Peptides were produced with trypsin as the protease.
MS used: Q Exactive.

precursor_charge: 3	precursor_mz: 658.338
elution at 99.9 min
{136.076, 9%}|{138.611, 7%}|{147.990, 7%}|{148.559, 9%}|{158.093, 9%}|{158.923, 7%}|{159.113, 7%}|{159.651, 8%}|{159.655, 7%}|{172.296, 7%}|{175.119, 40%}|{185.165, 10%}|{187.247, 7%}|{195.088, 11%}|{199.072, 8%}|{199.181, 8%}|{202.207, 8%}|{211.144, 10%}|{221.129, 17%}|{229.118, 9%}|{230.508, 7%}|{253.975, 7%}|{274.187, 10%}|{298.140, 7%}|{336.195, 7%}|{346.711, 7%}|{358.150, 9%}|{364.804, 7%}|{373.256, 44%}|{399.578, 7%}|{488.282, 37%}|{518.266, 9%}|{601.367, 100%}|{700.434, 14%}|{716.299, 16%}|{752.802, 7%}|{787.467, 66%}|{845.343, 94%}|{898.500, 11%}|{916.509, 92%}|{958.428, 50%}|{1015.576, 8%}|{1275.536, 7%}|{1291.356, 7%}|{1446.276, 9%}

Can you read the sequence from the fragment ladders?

Neutral mass 1971.992 Da (precursor m/z 658.338, 3+).

The y-ion series, read from the C-terminus, with a start of 19.018 (water plus a proton):
y1 175.119: +156.101 = R
y2 274.187: +99.068 = V
y3 373.256: +99.069 = V
y4 488.282: +115.026 = D
y5 601.367: +113.085 = L/I
y6 700.434: +99.067 = V
y7 787.467: +87.033 = S
y8 916.509: +129.042 = E
y9 1015.576: +99.067 = V
From the last y ion to the intact peptide (MH+): 957.42 = a gap, left open

b series, read from the N-terminus, starting from a proton (1.007):
b2 195.088: +194.081 = a gap (could be G + H, in either order)
b3 358.150: +163.062 = Y
b 716.299: +358.149 = a gap, left open
b 845.343: +129.044 = E
b 958.428: +113.085 = L/I

What the steps support is [gap 194.081]Y[gap 358.149]ELVESVLDVVR; they leave the rest open. L is written for L/I.

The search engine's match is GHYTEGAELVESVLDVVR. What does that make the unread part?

194.081 = GH (calculated 194.080)
358.149 = TEGA (calculated 358.149)
The whole peptide comes to 1971.990 Da, against 1971.992 measured.

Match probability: 99%
Explained peaks: Imm-Y (136.076), y1-NH3 (158.093), y1 (175.119), b2 (195.088), int(VE) (229.118), y2 (274.187), b3 (358.150), y3 (373.256), y4 (488.282), y5 (601.367), y6 (700.434), b7 (716.299), y7 (787.467), b8 (845.343), y8-H2O (898.500), y8 (916.509), b9 (958.428), y9 (1015.576)